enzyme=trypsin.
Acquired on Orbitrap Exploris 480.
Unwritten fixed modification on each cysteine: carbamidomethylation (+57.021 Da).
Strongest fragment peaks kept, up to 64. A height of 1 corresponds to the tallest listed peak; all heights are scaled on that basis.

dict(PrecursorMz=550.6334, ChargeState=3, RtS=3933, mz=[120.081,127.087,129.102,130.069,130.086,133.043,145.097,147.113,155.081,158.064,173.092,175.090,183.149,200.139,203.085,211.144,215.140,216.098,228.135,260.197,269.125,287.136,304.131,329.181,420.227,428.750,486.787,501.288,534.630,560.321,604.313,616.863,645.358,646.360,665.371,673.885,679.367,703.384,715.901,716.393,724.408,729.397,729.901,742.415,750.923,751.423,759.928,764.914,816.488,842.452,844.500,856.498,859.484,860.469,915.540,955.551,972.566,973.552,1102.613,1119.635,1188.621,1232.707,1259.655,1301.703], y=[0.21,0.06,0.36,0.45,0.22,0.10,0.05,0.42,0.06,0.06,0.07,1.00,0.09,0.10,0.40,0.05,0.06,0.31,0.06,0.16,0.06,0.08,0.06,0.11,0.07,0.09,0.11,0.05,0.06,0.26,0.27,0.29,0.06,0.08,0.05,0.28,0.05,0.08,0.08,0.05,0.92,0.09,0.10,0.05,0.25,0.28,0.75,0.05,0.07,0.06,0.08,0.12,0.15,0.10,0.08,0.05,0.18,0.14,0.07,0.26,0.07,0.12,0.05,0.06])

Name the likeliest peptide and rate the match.
MATNLFIRVPSCLK
Est. probability: 99%

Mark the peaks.
y(1) 147.113, y(2) 260.197, y(3) 420.227, y(5) 604.313, y(6) 703.384, y(7) 859.484, y(8) 972.566, y(8)^2 486.787, y(9) 1119.635, y(9)^2 560.321, y(10)^2 616.863, y(11)^2 673.885, y(12)^2 724.408, y(13)^2 759.928, b(2) 203.085, b(3) 304.131, y(1)-18 129.102, y(1)-17 130.086, y(7)-17 842.452, y(9)-17 1102.613, y(11)-17^2 665.371, y(12)-17^2 715.901, y(13)-18^2 750.923, a(2) 175.090, internal-AT-28 145.097, internal-AT-18 155.081, internal-AT 173.092, internal-NL-28 200.139, internal-TN 216.098, internal-NL 228.135, internal-ATN-18 269.125, internal-ATN 287.136, internal-TNL 329.181, imm F 120.081, imm C(cam) 133.043, y(13)-18^2 isotope 751.423